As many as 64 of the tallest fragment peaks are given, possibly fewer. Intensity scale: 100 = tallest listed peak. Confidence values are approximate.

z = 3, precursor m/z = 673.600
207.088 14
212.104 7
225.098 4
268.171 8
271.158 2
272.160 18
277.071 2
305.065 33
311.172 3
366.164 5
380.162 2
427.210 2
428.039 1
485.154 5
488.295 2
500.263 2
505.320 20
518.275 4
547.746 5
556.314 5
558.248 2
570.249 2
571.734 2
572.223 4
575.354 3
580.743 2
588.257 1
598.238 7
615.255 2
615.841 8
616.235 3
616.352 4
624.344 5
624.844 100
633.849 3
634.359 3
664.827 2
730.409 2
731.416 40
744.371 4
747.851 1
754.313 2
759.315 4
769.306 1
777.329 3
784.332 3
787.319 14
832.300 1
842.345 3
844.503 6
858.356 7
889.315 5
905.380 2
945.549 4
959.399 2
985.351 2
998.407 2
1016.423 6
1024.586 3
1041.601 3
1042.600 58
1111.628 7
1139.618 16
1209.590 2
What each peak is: 427.210 is y(3), 558.248 is y(4), 598.238 is y(5)-NH3, 769.306 is y(7)-H2O, 777.329 is b(6)-H3PO4, 787.319 is y(7), 858.356 is y(8), 905.380 is b(7)-H3PO4, 959.399 is y(9), 985.351 is b(7)-H2O, 998.407 is y(10)-H2O, 1016.423 is y(10)
Possible peptides:
1) EDDR[Label:13C(6)]S[Phospho]WQGTADGGMMDR[Label:13C(6)] 0.90
Mods: a heavy SILAC label on R4, phosphorylation on S5 and a heavy SILAC label on R17
Elemental formula: C63[13C]12H116N25O34PS2
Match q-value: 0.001
Source protein: Scaffold attachment factor B1 (SAFB, Q15424)
Precursor neutral mass: 2017.778 Da
Residues the ladder does not order: E1-Q7, D11-G13, M15-R17

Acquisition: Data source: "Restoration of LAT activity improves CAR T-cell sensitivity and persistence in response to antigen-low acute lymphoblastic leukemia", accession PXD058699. Derived from Homo sapiens. The sample: strain: Jurkat (CD22BBz CAR clone) co-incubated with NALM6; material: cells; time: 15 min co-incubation; extract: phosphopeptides (TiO2 and Fe-NTA enrichment); fraction: high pH fraction 5. Proteolytic enzyme: trypsin. Acquisition: HCD on Q Exactive HF-X.